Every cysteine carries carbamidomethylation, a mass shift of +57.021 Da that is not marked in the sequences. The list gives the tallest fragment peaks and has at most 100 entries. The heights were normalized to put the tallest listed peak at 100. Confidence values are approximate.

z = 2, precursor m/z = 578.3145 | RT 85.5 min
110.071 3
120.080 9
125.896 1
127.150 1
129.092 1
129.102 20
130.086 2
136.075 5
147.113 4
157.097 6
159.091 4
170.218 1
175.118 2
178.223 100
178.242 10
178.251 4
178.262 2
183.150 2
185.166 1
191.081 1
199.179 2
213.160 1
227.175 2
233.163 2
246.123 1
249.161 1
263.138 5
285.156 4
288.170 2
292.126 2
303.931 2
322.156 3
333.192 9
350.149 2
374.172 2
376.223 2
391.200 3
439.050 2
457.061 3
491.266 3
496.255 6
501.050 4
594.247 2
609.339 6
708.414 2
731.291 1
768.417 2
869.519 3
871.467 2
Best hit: GVQYVIYWK
Match confidence: near certain
Modifications: none
Calculated mass: 1154.6124 Da
Intensity explained: 29%
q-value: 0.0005
Neutral mass: 1154.614 Da
Residues whose order the peaks leave open: G1-V2
Ion assignments: 129.102 = a2 | 333.192 = y2 | 157.097 = b2 | 496.255 = y3 | 609.339 = y4 | 136.075 = Imm-Y | 147.113 = y1 | 285.156 = b3 | 159.091 = Imm-W | 391.200 = internal VQY | 871.467 = y6 | 376.223 = internal YVI | 708.414 = y5 | 130.086 = y1-NH3

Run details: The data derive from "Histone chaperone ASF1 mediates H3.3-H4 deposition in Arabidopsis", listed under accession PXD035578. Species of origin: Arabidopsis thaliana. Recorded for this sample: strain: Col-0; method: IP-MS, 140 min gradient, Orbitrap. Enzyme: trypsin. How were the ions fragmented? By HCD.